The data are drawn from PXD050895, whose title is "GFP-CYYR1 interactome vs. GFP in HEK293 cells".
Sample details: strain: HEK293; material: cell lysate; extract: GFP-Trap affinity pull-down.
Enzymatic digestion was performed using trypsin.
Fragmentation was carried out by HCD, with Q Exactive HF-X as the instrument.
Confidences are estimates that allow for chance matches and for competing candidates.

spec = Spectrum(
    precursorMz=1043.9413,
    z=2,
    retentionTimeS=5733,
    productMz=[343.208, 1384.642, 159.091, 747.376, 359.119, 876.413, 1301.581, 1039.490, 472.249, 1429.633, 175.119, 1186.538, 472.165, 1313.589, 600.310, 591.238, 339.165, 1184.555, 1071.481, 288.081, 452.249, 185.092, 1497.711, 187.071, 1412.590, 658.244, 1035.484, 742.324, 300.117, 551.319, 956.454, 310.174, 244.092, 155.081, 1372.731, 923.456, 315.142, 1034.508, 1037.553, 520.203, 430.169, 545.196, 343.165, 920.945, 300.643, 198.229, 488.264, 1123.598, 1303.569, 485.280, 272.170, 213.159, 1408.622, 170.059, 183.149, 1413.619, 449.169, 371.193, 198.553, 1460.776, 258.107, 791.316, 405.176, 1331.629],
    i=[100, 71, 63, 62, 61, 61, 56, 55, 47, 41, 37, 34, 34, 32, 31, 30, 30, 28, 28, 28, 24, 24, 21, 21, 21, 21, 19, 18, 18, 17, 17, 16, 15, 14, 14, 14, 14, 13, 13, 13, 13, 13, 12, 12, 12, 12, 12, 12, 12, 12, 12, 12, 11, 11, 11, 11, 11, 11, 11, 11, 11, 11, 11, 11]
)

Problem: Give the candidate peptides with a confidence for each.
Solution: [Acetyl]-AADGDWQDFYEFQEPAR
Certainty: confident
Not ruled out: nothing close

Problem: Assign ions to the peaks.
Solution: 175.119 = y(1), 343.208 = y(3), 472.249 = y(4), 600.310 = y(5), 747.376 = y(6), 876.413 = y(7), 1039.490 = y(8), 1186.538 = y(9), 1301.581 = y(10), 1429.633 = y(11), 185.092 = b(2), 300.117 = b(3), 472.165 = b(5), 658.244 = b(6), 1412.590 = y(11)-NH3, 187.071 = internal-AD, 244.092 = internal-QD, 258.107 = internal-QE, 288.081 = internal-DGD, 315.142 = internal-WQ, 359.119 = internal-ADGD, 430.169 = internal-DWQ, 545.196 = internal-DWQD, 159.091 = Imm-W
Probably mixed in: AAFDDAIAELDTLSEESYK, 2+, precursor 1044.49. Ions: 310.174 = y(2), 405.176 = b(4), 520.203 = b(5), 591.238 = b(6), 742.324 = y(6), 956.454 = y(8), 1071.481 = y(9), 1384.642 = y(12)